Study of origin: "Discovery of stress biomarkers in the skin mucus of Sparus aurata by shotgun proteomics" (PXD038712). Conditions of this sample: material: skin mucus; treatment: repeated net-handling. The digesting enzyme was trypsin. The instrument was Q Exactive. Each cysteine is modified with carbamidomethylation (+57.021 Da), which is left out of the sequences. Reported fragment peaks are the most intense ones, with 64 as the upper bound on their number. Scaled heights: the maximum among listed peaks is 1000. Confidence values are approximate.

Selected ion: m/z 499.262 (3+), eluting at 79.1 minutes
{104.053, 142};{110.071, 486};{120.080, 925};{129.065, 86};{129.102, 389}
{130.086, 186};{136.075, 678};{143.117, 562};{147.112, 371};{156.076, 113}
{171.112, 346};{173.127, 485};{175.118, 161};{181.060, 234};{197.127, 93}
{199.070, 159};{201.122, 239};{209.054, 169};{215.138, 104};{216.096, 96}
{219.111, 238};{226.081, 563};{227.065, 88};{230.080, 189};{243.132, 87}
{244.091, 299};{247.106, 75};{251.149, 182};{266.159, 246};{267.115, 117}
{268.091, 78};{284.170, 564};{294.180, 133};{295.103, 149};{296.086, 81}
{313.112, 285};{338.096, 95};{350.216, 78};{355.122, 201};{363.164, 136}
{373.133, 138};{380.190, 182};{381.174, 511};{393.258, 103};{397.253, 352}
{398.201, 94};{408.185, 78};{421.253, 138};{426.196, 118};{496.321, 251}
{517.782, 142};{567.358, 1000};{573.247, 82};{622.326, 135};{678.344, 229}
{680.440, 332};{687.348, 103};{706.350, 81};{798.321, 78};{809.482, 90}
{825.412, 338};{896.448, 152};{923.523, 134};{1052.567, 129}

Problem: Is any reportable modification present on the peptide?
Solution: No, nothing to report.

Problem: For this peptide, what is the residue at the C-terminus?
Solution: K, lysine.

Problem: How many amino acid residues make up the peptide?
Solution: Number of residues: 13.

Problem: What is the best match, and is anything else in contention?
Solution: ENSIENEIAVLHK (confidence 99%)

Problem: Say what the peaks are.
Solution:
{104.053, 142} unassigned;{110.071, 486} imm. H;{120.080, 925} unassigned;{129.065, 86} unassigned;{129.102, 389} y1-H2O
{130.086, 186} y1-NH3;{136.075, 678} unassigned;{143.117, 562} unassigned;{147.112, 371} y1;{156.076, 113} unassigned
{171.112, 346} unassigned;{173.127, 485} unassigned;{175.118, 161} unassigned;{181.060, 234} unassigned;{197.127, 93} unassigned
{199.070, 159} unassigned;{201.122, 239} unassigned;{209.054, 169} unassigned;{215.138, 104} unassigned;{216.096, 96} a2
{219.111, 238} unassigned;{226.081, 563} b2-H2O;{227.065, 88} b2-NH3;{230.080, 189} unassigned;{243.132, 87} unassigned
{244.091, 299} b2;{247.106, 75} unassigned;{251.149, 182} unassigned;{266.159, 246} y2-H2O;{267.115, 117} unassigned
{268.091, 78} unassigned;{284.170, 564} y2;{294.180, 133} unassigned;{295.103, 149} unassigned;{296.086, 81} unassigned
{313.112, 285} b3-H2O;{338.096, 95} unassigned;{350.216, 78} VLH internal;{355.122, 201} ENE-H2O internal;{363.164, 136} unassigned
{373.133, 138} ENE internal;{380.190, 182} unassigned;{381.174, 511} unassigned;{393.258, 103} unassigned;{397.253, 352} y3
{398.201, 94} unassigned;{408.185, 78} unassigned;{421.253, 138} AVLH internal;{426.196, 118} b4-H2O;{496.321, 251} y4
{517.782, 142} y9-H2O^2;{567.358, 1000} y5;{573.247, 82} b5;{622.326, 135} unassigned;{678.344, 229} unassigned
{680.440, 332} y6;{687.348, 103} unassigned;{706.350, 81} unassigned;{798.321, 78} b7-H2O;{809.482, 90} y7
{825.412, 338} unassigned;{896.448, 152} unassigned;{923.523, 134} y8;{1052.567, 129} y9

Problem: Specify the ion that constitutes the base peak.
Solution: Ion: y5. m/z: 567.358. Corresponds to the last 5 residues (AVLHK), charge 1+.